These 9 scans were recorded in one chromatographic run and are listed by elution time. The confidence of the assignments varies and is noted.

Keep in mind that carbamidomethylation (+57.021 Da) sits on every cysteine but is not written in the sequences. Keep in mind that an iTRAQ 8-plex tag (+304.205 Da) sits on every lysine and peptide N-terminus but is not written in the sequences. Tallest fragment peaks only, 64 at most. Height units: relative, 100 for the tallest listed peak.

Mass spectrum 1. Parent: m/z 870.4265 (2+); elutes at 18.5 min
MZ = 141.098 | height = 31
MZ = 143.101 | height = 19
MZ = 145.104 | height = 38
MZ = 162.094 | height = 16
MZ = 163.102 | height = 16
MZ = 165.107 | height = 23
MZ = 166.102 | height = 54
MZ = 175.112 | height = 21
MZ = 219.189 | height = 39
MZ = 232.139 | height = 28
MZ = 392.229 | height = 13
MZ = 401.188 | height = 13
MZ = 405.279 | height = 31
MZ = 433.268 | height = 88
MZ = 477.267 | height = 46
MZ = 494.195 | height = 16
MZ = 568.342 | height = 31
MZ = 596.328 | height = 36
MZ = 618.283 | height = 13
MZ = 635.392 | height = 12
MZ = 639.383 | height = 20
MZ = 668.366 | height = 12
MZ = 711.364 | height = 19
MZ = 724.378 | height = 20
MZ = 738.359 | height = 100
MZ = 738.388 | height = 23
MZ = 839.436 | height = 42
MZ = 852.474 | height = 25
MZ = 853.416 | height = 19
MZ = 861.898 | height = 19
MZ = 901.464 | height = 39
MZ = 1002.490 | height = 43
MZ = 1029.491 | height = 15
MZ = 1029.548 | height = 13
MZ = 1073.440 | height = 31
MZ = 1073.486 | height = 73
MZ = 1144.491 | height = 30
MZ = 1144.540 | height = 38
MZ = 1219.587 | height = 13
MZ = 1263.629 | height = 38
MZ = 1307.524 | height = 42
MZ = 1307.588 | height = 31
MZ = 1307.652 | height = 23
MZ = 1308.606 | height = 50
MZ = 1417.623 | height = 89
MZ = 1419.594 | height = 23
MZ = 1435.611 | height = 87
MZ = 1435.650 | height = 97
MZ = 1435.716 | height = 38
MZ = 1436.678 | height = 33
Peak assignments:
| m/z | ion |
|---|---|
| 738.359 | y6 |
| 433.268 | b1 |
| 1073.486 | y9 |
| 1002.490 | b6 |
| 596.328 | b2 |
| 405.279 | a1 |
| 568.342 | a2 |
| 1307.588 | y11 |
| 1144.491 | y10 |
| 232.139 | y2 |
| 639.383 | a3 |
| 861.898 | parent-NH3^2 |
Best hit: QYAGYDYSQQGR
Estimated probability: 90%

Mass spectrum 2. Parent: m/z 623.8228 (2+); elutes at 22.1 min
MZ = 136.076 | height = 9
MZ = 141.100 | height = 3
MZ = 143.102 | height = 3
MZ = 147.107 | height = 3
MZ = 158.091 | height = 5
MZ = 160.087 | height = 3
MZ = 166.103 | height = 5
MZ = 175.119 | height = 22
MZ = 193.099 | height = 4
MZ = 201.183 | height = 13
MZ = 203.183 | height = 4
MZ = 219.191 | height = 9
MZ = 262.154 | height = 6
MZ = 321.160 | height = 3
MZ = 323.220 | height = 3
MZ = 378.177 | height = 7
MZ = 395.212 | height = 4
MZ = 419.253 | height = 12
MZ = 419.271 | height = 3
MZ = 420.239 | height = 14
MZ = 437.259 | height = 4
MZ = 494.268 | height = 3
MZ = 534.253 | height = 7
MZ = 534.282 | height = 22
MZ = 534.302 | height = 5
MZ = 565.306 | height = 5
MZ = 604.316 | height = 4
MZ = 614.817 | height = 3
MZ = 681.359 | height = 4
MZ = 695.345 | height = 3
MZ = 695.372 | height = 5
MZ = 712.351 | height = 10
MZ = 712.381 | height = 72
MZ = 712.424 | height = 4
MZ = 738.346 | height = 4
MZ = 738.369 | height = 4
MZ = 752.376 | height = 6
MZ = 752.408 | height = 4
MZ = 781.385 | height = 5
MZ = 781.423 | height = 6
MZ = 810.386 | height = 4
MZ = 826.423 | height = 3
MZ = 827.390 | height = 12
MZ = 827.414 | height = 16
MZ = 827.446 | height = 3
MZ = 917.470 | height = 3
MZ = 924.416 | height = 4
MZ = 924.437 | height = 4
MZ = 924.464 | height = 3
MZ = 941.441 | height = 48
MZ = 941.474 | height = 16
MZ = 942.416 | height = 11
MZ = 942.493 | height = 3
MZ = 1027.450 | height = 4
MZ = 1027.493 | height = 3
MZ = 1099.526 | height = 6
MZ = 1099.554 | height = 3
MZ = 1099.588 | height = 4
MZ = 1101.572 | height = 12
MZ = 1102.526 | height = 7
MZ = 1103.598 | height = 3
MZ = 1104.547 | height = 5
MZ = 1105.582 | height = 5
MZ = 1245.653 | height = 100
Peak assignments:
| m/z | ion |
|---|---|
| 175.119 | y1 |
| 827.414 | y6 |
| 420.239 | b1 |
| 136.076 | imm Y |
| 158.091 | y1-NH3 |
| 695.372 | b3 |
| 810.386 | y6-NH3 |
| 614.817 | parent-H2O^2 |
Best hit: DFQYVDR
Estimated probability: 90%

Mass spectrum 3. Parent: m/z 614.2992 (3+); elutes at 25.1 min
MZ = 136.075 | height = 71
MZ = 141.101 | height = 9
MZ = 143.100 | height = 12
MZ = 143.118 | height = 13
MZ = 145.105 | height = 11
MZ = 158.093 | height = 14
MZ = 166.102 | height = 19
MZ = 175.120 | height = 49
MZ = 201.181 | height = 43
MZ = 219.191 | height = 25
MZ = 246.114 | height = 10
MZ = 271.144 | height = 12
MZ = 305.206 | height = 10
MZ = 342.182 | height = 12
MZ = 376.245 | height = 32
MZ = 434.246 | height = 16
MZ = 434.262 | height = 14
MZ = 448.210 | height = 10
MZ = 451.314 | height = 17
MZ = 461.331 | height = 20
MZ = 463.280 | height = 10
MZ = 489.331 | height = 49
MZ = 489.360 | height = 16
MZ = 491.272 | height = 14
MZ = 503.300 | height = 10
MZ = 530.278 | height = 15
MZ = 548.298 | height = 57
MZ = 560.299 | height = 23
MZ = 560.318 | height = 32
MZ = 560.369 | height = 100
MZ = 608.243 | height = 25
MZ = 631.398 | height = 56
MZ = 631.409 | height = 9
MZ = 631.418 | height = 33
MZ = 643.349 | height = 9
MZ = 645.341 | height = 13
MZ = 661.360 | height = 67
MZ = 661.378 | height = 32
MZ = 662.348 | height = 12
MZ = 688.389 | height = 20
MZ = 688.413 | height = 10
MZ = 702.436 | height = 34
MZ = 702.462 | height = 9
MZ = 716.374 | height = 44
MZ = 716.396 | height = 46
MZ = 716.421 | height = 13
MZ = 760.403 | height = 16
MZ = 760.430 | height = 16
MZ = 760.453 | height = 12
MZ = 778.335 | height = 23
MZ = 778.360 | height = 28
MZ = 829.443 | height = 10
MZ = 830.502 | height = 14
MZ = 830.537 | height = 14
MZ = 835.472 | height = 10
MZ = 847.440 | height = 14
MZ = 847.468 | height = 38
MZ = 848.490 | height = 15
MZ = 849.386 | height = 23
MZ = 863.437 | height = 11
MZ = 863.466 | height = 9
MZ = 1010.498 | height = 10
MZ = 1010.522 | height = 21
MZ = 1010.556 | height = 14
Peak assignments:
| m/z | ion |
|---|---|
| 548.298 | b3 |
| 175.120 | y1 |
| 716.396 | b5 |
| 778.360 | y7 |
| 608.243 | y5 |
| 849.386 | y8 |
| 688.389 | a5 |
| 530.278 | b3-H2O |
| 158.093 | y1-NH3 |
| 434.262 | b1 |
| 491.272 | b2 |
| 645.341 | b4 |
| 463.280 | a2 |
| 448.210 | y4 |
| 863.466 | b6 |
Best hit: EGGPAFEAGLCTGDR
Estimated probability: 99%

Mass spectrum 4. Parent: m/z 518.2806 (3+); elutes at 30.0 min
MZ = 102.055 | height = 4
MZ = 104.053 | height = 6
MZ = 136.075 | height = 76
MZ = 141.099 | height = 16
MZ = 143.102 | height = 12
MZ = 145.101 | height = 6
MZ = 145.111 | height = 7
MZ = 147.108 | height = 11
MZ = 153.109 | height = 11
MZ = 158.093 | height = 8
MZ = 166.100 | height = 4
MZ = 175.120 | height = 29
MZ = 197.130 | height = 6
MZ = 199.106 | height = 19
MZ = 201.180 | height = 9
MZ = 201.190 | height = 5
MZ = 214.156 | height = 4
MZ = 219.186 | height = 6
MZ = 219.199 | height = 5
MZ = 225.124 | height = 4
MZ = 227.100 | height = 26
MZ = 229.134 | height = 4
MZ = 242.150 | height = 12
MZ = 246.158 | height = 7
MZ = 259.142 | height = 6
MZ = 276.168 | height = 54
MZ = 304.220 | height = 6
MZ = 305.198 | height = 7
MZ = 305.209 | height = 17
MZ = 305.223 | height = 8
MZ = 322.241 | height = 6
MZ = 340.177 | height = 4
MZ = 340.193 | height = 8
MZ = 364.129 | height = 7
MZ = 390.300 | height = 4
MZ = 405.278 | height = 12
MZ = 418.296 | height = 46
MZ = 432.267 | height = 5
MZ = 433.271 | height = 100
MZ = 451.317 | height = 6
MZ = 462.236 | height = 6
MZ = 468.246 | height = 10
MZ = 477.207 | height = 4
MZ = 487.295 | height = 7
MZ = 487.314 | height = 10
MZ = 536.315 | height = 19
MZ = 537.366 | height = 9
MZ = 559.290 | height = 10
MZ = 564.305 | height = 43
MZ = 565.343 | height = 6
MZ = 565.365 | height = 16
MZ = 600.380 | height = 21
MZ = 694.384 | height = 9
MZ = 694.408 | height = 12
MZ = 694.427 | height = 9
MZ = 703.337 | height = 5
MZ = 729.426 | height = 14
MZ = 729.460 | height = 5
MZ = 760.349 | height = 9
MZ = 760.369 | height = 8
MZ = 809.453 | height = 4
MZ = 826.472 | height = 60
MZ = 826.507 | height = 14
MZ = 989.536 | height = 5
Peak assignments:
| m/z | ion |
|---|---|
| 433.271 | b1 |
| 136.075 | imm Y |
| 826.472 | y7 |
| 564.305 | b2 |
| 175.120 | y1 |
| 227.100 | int PE |
| 600.380 | y5 |
| 536.315 | a2 |
| 199.106 | int PE-CO |
| 305.209 | cleaved tag |
| 729.426 | y6 |
| 405.278 | a1 |
| 242.150 | int LQ |
| 468.246 | int PELQ |
| 158.093 | y1-NH3 |
| 487.295 | y4 |
| 246.158 | y2 |
| 104.053 | imm M |
| 989.536 | y8 |
| 214.156 | int LQ-CO |
| 809.453 | y7-NH3 |
| 102.055 | imm E |
Best hit: QMYPELQIAR
Estimated probability: 90%

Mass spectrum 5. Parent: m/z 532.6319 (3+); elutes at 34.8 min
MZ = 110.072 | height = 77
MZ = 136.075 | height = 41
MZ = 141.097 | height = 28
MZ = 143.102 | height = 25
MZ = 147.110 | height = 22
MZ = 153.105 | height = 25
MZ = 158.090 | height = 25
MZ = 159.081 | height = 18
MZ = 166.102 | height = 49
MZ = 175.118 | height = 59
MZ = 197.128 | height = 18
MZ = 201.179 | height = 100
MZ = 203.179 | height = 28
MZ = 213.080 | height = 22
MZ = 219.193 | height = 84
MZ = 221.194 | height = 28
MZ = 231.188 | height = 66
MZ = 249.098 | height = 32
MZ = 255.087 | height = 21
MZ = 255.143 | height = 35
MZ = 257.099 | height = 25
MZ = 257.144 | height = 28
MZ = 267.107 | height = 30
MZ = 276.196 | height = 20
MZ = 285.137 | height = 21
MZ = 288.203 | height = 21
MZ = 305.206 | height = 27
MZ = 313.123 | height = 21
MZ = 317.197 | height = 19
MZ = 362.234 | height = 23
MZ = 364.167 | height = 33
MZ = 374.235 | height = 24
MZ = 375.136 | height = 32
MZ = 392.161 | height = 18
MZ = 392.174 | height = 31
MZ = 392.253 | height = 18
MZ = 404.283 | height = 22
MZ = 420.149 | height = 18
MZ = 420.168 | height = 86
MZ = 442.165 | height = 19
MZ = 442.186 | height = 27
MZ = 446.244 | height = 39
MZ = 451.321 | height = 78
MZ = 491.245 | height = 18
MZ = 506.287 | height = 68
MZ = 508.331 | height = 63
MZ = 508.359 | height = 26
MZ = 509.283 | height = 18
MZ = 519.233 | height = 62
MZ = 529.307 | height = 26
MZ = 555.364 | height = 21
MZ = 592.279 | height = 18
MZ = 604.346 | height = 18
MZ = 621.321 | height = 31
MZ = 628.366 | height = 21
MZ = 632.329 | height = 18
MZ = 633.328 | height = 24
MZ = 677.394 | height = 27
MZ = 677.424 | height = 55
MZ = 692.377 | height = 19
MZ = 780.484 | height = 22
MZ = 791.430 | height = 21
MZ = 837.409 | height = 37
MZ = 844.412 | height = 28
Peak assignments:
| m/z | ion |
|---|---|
| 506.287 | b2 |
| 175.118 | y1 |
| 837.409 | b5-H2O |
| 255.143 | y2-NH3 |
| 621.321 | b3 |
| 529.307 | y5 |
| 158.090 | y1-NH3 |
| 362.234 | y7-H2O^2 |
| 628.366 | y6 |
Best hit: SNDFSIVGSLPR
Estimated probability: 90%

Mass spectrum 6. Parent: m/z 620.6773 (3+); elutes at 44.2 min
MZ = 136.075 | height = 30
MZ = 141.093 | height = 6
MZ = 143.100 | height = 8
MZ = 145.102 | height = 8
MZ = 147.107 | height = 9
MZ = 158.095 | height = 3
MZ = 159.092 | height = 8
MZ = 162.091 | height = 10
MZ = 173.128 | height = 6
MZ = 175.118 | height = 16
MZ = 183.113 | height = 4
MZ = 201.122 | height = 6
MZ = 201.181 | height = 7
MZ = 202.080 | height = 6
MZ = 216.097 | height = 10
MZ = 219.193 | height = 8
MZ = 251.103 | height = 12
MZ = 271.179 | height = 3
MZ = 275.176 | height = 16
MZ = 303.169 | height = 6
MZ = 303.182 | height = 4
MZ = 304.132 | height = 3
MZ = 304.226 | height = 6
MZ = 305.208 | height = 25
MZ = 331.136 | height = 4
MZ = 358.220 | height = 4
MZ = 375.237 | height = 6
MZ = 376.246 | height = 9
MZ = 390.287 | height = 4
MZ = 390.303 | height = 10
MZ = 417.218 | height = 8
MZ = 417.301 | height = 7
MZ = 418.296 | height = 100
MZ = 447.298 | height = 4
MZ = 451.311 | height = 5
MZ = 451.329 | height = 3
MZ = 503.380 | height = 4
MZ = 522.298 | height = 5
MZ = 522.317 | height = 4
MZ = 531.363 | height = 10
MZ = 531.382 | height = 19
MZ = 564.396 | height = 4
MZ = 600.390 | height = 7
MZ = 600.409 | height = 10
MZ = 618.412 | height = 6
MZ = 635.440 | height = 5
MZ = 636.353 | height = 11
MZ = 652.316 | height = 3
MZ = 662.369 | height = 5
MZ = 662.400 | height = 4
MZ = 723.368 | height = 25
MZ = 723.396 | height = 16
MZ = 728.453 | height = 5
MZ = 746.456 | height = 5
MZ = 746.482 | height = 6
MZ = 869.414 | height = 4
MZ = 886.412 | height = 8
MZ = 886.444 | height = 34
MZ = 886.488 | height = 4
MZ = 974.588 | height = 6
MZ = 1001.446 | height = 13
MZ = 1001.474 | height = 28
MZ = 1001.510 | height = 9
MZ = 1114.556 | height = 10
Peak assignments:
| m/z | ion |
|---|---|
| 418.296 | b1 |
| 886.444 | y7 |
| 136.075 | imm Y |
| 1001.474 | y8 |
| 723.368 | y6 |
| 531.382 | b2 |
| 175.118 | y1 |
| 251.103 | int YS |
| 636.353 | y5 |
| 600.409 | b3-H2O |
| 216.097 | int SQ |
| 1114.556 | y9 |
| 390.303 | a1 |
| 618.412 | b3 |
| 375.237 | y3 |
| 173.128 | int IS-CO |
| 201.122 | int IS |
| 746.482 | b4 |
| 974.588 | b6 |
| 728.453 | b4-H2O |
| 522.298 | y4 |
| 183.113 | int IS-H2O |
| 503.380 | a2 |
| 869.414 | y7-NH3 |
| 158.095 | y1-NH3 |
| 271.179 | y2-NH3 |
Best hit: IISQLDYSNFSIR
Estimated probability: 99%

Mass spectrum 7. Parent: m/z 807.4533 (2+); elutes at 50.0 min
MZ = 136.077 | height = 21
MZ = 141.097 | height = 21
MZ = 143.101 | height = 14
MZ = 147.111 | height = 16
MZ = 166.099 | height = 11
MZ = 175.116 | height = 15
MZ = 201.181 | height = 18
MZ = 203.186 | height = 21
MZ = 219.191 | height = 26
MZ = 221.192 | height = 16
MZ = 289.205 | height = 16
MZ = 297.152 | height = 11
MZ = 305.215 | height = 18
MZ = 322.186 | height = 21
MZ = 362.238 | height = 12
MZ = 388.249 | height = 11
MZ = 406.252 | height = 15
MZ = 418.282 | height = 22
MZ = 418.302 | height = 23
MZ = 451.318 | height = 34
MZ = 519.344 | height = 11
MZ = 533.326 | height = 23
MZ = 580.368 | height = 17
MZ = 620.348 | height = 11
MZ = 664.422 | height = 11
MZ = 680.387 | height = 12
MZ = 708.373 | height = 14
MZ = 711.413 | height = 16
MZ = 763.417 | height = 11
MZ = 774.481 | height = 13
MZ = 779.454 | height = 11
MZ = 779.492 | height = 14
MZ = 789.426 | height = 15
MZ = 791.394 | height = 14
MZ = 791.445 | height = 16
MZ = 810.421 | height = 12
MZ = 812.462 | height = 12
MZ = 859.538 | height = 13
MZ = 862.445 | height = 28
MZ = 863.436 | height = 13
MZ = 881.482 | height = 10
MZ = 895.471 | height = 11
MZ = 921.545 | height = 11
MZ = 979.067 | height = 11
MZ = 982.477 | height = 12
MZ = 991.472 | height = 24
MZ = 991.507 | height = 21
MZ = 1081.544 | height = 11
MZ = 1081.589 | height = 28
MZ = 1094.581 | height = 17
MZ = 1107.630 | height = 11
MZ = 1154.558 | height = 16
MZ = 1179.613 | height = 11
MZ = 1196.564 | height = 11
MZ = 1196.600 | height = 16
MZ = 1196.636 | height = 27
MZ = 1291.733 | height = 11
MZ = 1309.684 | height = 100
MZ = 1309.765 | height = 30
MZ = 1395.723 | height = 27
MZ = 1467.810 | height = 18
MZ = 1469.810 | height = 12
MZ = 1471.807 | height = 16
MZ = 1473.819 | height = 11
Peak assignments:
| m/z | ion |
|---|---|
| 418.302 | b1 |
| 322.186 | y2 |
| 136.077 | imm Y |
| 305.215 | cleaved tag |
| 1196.600 | y10 |
| 175.116 | y1 |
| 519.344 | b2 |
Best hit: LTPSYDLTPFR
Estimated probability: 60%
Not ruled out: LTLSMAVAAEFR picked at isotope +1 [20%]

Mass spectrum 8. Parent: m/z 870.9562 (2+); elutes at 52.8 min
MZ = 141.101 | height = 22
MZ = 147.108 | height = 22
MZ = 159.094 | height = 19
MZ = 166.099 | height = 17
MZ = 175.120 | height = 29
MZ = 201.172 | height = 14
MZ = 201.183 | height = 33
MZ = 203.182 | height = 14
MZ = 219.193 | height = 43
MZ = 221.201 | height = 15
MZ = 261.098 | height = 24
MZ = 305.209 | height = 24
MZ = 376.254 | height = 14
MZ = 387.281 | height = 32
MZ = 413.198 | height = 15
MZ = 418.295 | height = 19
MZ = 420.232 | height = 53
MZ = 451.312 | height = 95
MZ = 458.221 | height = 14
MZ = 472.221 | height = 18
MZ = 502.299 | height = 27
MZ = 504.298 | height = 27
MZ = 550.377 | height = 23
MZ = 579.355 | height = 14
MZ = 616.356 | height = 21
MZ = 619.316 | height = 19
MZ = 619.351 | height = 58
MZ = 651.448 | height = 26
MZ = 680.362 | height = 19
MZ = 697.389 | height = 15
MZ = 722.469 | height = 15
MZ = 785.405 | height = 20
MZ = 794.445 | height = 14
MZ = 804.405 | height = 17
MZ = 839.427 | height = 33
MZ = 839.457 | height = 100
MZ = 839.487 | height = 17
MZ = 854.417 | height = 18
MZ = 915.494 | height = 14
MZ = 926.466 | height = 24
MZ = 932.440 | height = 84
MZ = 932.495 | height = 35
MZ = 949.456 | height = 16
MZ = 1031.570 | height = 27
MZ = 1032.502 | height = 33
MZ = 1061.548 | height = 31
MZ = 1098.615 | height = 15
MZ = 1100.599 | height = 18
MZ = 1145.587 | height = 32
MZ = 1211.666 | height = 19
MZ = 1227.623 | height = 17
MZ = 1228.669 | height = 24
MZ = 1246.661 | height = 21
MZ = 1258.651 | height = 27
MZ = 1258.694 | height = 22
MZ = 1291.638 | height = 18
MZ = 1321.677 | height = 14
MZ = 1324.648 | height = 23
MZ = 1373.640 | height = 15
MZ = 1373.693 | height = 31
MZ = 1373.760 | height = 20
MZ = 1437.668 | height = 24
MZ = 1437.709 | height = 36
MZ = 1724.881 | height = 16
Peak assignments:
| m/z | ion |
|---|---|
| 1061.548 | y8 |
| 175.120 | y1 |
| 502.299 | y4 |
| 680.362 | b3 |
| 159.094 | imm W |
| 1321.677 | y10 |
Best hit: DLM(+15.99)LWMEDVIR
Estimated probability: 90%

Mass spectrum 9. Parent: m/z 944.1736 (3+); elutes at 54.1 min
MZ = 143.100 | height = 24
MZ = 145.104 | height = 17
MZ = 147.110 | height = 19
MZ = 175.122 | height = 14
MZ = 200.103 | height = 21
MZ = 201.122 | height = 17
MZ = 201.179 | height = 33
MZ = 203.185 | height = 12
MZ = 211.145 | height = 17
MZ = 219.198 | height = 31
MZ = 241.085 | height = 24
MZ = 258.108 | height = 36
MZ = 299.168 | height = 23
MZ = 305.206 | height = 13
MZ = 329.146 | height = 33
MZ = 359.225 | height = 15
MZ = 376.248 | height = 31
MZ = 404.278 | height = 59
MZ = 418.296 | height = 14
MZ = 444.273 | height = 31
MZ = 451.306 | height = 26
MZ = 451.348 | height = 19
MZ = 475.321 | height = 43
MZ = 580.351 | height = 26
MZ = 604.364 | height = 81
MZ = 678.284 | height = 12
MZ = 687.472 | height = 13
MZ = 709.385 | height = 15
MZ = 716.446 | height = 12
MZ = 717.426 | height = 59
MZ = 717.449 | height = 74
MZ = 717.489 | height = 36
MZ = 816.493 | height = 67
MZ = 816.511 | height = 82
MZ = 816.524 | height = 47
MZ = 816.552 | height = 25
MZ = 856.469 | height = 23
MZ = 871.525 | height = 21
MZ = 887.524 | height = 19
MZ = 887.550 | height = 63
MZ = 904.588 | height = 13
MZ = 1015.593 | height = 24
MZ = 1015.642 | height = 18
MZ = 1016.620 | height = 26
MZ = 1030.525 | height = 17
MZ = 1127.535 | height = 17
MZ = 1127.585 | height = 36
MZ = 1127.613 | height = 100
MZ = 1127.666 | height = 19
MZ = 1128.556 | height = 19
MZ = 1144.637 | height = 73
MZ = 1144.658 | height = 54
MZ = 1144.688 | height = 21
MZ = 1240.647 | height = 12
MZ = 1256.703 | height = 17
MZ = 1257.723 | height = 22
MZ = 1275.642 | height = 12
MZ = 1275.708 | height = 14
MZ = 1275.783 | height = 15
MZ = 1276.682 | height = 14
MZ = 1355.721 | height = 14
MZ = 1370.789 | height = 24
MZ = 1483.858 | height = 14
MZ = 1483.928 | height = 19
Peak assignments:
| m/z | ion |
|---|---|
| 1127.613 | b8-NH3 |
| 816.511 | b5 |
| 604.364 | b3 |
| 717.449 | b4 |
| 887.550 | b6 |
| 1144.658 | b8 |
| 475.321 | b2 |
| 1127.585 | y7 |
| 329.146 | int AQE |
| 376.248 | b1 |
| 580.351 | y2 |
| 1015.593 | b7 |
| 856.469 | y4 |
| 299.168 | int VAQ |
| 1030.525 | y6 |
| 1275.708 | b9 |
| 1355.721 | y9 |
Best hit: AVEIVAQEMVTDLPSSFEEK
Estimated probability: 99%

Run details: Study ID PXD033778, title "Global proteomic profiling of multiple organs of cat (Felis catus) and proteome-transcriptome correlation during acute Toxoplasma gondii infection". Species: Felis catus. The sample: time: 7 days post-infection. Proteolysis was carried out with trypsin. Spectrometer: TripleTOF 5600.